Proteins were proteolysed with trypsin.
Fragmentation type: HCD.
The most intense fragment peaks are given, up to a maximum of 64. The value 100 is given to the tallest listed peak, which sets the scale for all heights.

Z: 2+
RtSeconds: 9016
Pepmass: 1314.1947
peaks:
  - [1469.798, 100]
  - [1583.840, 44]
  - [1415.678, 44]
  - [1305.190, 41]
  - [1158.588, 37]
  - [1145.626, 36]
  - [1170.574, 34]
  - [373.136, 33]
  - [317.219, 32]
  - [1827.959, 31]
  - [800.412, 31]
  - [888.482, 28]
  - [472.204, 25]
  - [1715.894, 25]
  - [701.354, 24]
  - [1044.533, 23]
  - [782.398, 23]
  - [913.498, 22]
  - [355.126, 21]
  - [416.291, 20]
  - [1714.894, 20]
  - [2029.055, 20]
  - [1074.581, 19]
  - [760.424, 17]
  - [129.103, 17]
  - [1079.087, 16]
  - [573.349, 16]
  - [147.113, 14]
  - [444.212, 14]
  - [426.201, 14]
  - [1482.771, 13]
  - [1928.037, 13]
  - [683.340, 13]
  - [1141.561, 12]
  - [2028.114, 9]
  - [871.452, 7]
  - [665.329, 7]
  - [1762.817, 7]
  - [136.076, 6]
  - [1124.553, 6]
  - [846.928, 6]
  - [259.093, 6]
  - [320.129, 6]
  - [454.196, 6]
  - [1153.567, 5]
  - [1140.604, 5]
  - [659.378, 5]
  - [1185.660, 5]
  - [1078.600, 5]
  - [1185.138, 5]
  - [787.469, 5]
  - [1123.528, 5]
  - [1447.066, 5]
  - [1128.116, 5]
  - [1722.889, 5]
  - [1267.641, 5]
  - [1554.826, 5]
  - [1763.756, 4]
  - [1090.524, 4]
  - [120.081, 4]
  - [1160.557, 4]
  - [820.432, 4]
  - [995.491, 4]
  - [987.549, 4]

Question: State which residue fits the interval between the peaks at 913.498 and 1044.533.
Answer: A gap of 131.035 fits methionine (M), residue mass 131.040.

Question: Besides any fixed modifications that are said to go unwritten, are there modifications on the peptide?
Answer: No.

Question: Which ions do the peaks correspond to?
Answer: y1-H2O+ = 129.103 | y1+ = 147.113 | b2+ = 259.093 | y3+ = 317.219 | b3-H2O+ = 355.126 | b3+ = 373.136 | y4+ = 416.291 | a4+ = 444.212 | b4-H2O+ = 454.196 | b4+ = 472.204 | y6+ = 659.378 | b6-H2O+ = 683.340 | b6+ = 701.354 | y7+ = 760.424 | b7-H2O+ = 782.398 | b7+ = 800.412 | y8-NH3+ = 871.452 | y8+ = 888.482 | b8+ = 913.498 | y9+ = 987.549 | b9+ = 1044.533 | y10+ = 1074.581 | y20++ = 1078.600 | y21++ = 1128.116 | b10-NH3+ = 1141.561 | y11+ = 1145.626 | b10+ = 1158.588 | y22++ = 1185.138 | precursor-H2O++ = 1305.190 | y14+ = 1469.798 | b13+ = 1482.771 | y15+ = 1583.840 | y16+ = 1714.894 | y16+ 13C = 1715.894 | b16-NH3+ = 1722.889 | y17+ = 1827.959 | y19+ = 2028.114

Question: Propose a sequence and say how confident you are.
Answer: EENVKTVLMNPNIASVQTNEVGLK, 0.99

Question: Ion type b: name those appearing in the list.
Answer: b2, b3, b4, b6, b7, b8, b9, b10 and b13.

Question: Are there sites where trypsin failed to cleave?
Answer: Total missed: 1 (after K5).

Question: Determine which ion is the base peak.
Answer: m/z: 1469.798 | Ion: y14+ | Description: the last 14 residues (PNIASVQTNEVGLK), charge 1+

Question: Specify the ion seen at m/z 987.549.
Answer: The ion y9+ accounts for m/z 987.549: the last 9 residues (VQTNEVGLK), charge 1+.